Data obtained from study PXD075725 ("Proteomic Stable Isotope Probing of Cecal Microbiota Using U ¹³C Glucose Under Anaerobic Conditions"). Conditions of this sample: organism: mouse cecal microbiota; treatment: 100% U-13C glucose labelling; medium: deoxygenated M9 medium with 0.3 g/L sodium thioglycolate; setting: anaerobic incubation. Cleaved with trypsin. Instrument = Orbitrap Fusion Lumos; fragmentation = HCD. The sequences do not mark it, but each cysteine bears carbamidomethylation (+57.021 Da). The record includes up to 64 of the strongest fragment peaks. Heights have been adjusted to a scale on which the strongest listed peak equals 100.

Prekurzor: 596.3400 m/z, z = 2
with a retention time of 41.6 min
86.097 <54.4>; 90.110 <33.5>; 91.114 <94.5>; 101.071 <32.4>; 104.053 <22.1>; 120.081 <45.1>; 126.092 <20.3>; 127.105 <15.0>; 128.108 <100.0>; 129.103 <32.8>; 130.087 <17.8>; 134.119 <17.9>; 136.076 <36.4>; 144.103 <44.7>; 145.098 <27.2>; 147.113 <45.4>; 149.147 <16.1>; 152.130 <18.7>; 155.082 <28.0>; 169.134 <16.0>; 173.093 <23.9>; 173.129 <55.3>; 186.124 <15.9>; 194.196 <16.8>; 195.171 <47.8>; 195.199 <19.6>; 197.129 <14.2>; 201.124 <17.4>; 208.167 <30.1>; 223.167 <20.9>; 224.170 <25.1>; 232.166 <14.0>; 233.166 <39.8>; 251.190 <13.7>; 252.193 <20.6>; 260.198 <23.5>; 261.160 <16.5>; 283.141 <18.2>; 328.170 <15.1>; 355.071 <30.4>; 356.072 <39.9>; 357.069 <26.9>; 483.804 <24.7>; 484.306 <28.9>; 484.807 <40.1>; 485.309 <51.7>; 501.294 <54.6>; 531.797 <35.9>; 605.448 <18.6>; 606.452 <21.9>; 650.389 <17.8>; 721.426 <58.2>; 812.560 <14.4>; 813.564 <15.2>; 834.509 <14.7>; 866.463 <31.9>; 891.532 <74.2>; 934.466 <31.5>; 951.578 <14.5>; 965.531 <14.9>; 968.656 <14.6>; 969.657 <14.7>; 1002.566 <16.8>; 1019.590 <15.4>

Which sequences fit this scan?
- ATQGLANYIIK (99%)

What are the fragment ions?
86.097 imm L/I | 101.071 imm Q | 129.103 y1-H2O | 130.087 y1-NH3 | 136.076 imm Y | 145.098 a2 | 147.113 y1 | 155.082 b2-H2O | 173.093 b2 | 260.198 y2 | 283.141 b3-H2O | 650.389 y5 | 721.426 y6 | 834.509 y7 | 891.532 y8 | 1002.566 y9-NH3 | 1019.590 y9